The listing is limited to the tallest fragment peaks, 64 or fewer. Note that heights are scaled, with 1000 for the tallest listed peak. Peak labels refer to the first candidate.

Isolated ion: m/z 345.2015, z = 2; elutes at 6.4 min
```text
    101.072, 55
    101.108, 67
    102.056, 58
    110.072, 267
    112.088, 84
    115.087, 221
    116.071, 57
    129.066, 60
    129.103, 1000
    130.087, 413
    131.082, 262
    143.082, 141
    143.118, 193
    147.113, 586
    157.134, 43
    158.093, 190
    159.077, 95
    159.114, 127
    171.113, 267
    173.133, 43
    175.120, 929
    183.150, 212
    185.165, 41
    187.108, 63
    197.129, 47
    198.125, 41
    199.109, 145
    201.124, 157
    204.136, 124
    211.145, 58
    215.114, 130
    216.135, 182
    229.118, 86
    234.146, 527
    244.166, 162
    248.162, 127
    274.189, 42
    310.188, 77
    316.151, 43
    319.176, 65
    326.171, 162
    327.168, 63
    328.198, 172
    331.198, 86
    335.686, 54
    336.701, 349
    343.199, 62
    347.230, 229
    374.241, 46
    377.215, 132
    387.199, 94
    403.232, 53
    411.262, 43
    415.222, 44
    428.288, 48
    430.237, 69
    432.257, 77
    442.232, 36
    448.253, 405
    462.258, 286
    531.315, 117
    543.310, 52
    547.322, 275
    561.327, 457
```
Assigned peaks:
112.088 imm(R-NH3)
115.087 a2
143.082 b2
158.093 y1-NH3
175.120 y1
343.199 internal AVAT
377.215 y3
448.253 y4
547.322 y5
Proposed sequence: AAVATTR, 0.95
Chemical formula: C28H52N10O10 | Theoretical neutral mass: 688.3868 Da | Source protein: Nucleolar complex protein 2 homolog (NOC2L, Q9Y3T9) | Protein positions: 179-185 | Taxon: Homo sapiens | Residues the ladder does not order: none

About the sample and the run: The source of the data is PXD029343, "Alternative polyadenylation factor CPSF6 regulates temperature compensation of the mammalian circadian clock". Source species: Homo sapiens. Sample details: strain: U-2 OS; material: cells. Digest: trypsin. Precursors were fragmented using HCD; instrument: Q Exactive HF.